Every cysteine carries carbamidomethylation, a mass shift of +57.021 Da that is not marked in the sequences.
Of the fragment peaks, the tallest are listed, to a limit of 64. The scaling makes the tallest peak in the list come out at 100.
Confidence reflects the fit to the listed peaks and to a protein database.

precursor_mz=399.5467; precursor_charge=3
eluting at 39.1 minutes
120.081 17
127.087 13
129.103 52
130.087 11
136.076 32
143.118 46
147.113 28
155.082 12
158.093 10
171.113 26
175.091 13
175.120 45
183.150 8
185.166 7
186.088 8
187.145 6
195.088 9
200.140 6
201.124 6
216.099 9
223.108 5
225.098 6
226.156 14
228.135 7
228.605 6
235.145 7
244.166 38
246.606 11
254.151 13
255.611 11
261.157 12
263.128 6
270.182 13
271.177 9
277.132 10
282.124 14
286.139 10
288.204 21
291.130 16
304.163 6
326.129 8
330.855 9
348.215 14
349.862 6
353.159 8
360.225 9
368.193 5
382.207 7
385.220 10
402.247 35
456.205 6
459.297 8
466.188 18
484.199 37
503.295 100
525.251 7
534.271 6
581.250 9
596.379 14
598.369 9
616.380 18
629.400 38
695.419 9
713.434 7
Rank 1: MGHSAPLTNIR
Probability: 0.99
Modified residues: none
Chemical formula: C50H85N17O15S
Monoisotopic mass: 1195.6132 Da
Precursor mass error: +4.3 ppm
Intensity explained: 40%
Backbone bonds with an ion: 7 of 10
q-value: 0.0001
Source protein: WD repeat-containing protein 36 (WDR36, Q8NI36)
Residues: 320-330
Measured neutral mass: 1195.618 Da
Fragment matches: y_1-NH3 (158.093) | y_1 (175.120) | y_2-NH3 (271.177) | b_6-H2O++ (282.124) | y_2 (288.204) | b_6++ (291.130) | b_3 (326.129) | y_6-H2O++ (348.215) | int(GHSA) (353.159) | y_3-NH3 (385.220) | y_3 (402.247) | a_5 (456.205) | b_5-H2O (466.188) | b_5 (484.199) | y_4 (503.295) | b_6 (581.250) | y_5-H2O (598.369) | y_5 (616.380) | y_6-H2O (695.419) | y_6 (713.434)

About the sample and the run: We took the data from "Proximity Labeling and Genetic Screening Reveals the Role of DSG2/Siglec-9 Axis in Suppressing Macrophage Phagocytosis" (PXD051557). The sample analysed here came from Homo sapiens. The sample: strain: A375 melanoma cell line; material: cells; extract: streptavidin enrichment of biotinylated proteins. Digestion: trypsin. Instrument used: Q Exactive. Fragmentation used: HCD.